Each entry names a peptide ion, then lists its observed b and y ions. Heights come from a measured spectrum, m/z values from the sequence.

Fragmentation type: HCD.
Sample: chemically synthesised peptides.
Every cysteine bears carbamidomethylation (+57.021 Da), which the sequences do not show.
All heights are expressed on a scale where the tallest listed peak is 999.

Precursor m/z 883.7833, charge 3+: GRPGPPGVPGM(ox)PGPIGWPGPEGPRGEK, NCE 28
{147.113, 98} y1
{214.130, 72} b2
{359.703, 58} b8++
{435.227, 73} y8++
{510.258, 169} b11++
{512.265, 557} y10++
{587.295, 257} b13++
{605.304, 108} y11++
{633.815, 67} y12++
{643.352, 150} y6
{692.364, 163} b15++
{718.399, 289} b8
{720.874, 157} b16++
{738.883, 111} y14++
{813.914, 266} b17++
{815.920, 378} y16++
{862.440, 586} b18++
{926.469, 72} y9
{966.475, 124} y19++
{1019.509, 411} b11
{1023.522, 999} y10
{1173.583, 86} b13
{1209.601, 91} y11
{1218.610, 74} y25++
{1266.623, 275} y12
{1476.759, 92} y14
{1626.821, 87} b17

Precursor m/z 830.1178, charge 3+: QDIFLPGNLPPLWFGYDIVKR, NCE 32
{175.119, 127} y1
{244.093, 359} b2
{303.214, 23} y2
{357.177, 402} b3
{397.232, 23} y6++
{425.743, 23} y7++
{499.277, 30} y8++
{504.245, 236} b4
{515.366, 104} y4
{592.317, 46} y9++
{617.329, 79} b5
{697.385, 81} y11++
{745.911, 999} y12++
{793.457, 27} y6
{802.453, 29} y13++
{850.478, 201} y7
{859.475, 26} y14++
{885.446, 47} b8
{936.512, 352} y16++
{993.054, 49} y17++
{997.547, 200} y8
{998.531, 155} b9
{1095.583, 29} b10
{1183.626, 109} y9
{1296.710, 49} y10
{1393.763, 258} y11
{1490.815, 490} y12
{1491.799, 411} b13

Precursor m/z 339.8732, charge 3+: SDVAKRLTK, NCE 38
{147.113, 999} y1
{203.066, 110} b2
{248.160, 59} y2
{302.135, 20} b3
{323.224, 29} y5++
{358.742, 116} y6++
{361.245, 30} y3
{517.346, 273} y4
{645.441, 210} y5
{716.478, 494} y6

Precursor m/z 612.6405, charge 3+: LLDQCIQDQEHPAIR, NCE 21
{175.119, 13} y1
{227.175, 263} b2
{297.180, 7} y5++
{342.202, 76} b3
{359.240, 15} y3
{361.701, 5} y6++
{425.730, 19} y7++
{456.293, 51} y4
{470.261, 39} b4
{483.244, 42} y8++
{547.273, 128} y9++
{593.352, 18} y5
{603.815, 167} y10++
{630.292, 43} b5
{683.830, 247} y11++
{690.814, 19} b11++
{722.394, 7} y6
{739.341, 62} b12++
{743.376, 27} b6
{747.860, 137} y12++
{805.373, 999} y13++
{831.401, 5} b14++
{850.453, 7} y7
{861.915, 86} y14++
{871.434, 8} b7
{965.480, 5} y8
{986.461, 8} b8
{1093.538, 6} y9

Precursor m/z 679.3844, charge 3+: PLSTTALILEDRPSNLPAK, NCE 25
{147.113, 65} y1
{211.144, 387} b2
{298.176, 93} b3
{315.203, 93} y3
{399.224, 39} b4
{441.761, 20} y8++
{499.275, 42} y9++
{500.271, 30} b5
{563.796, 11} y10++
{571.309, 19} b6
{620.338, 55} y11++
{676.880, 71} y12++
{684.393, 33} b7
{726.414, 17} y7
{733.422, 121} y13++
{768.941, 108} y14++
{804.933, 28} b15++
{819.465, 143} y15++
{861.475, 17} b16++
{869.989, 159} y16++
{913.505, 999} y17++
{970.047, 209} y18++
{1239.669, 18} y11

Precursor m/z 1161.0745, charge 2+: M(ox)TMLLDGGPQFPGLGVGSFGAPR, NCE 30
{175.119, 22} y1
{249.090, 16} b2
{272.172, 198} y2
{343.209, 34} y3
{380.131, 214} b3
{400.230, 95} y4
{493.215, 197} b4
{547.299, 52} y5
{606.299, 78} b5
{634.331, 41} y6
{691.352, 220} y7
{721.326, 44} b6
{778.347, 25} b7
{790.421, 43} y8
{835.369, 71} b8
{847.442, 230} y9
{960.526, 48} y10
{1017.548, 65} y11
{1060.480, 42} b10
{1114.600, 999} y12
{1207.549, 68} b11
{1261.669, 140} y13
{1486.780, 281} y15
{1543.802, 100} y16
{1600.823, 186} y17
{1715.850, 188} y18
{1828.934, 27} y19

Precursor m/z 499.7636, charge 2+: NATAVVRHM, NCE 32
{150.058, 62} y1
{186.087, 378} b2
{287.117, 90} y2
{287.135, 54} b3
{321.181, 57} y5++
{356.700, 56} y6++
{356.709, 56} b7++
{358.172, 41} b4
{407.224, 158} y7++
{425.238, 17} b8++
{442.742, 60} y8++
{443.218, 155} y3
{457.241, 23} b5
{542.287, 488} y4
{641.355, 643} y5
{712.392, 971} y6
{813.440, 999} y7
{884.477, 54} y8

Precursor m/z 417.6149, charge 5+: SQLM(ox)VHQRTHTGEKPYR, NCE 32
{175.119, 258} y1
{216.098, 199} b2
{218.121, 320} y3++
{282.169, 49} y4++
{338.182, 239} y2
{375.201, 67} y6++
{425.725, 129} y7++
{435.235, 999} y3
{458.241, 121} y11+++
{494.254, 48} y8++
{503.927, 504} y12+++
{536.950, 305} y13+++
{544.778, 22} y9++
{563.330, 86} y4
{575.286, 16} b5
{585.962, 200} y14+++
{622.828, 56} y10++
{668.333, 40} b11++
{686.858, 220} y11++
{692.373, 50} y5
{749.394, 108} y6
{755.387, 143} y12++
{804.921, 25} y13++
{850.442, 70} y7

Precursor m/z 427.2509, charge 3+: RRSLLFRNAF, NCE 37
{157.108, 245} b2++
{166.086, 999} y1
{200.624, 165} b3++
{237.123, 75} y2
{257.166, 128} b4++
{313.708, 213} b5++
{384.214, 75} y6++
{387.243, 265} b6++
{400.242, 211} b3
{465.293, 73} b7++
{484.272, 59} y8++
{507.267, 375} y4
{654.336, 671} y5
{767.420, 242} y6
{773.478, 45} b6
{880.504, 96} y7
{967.536, 115} y8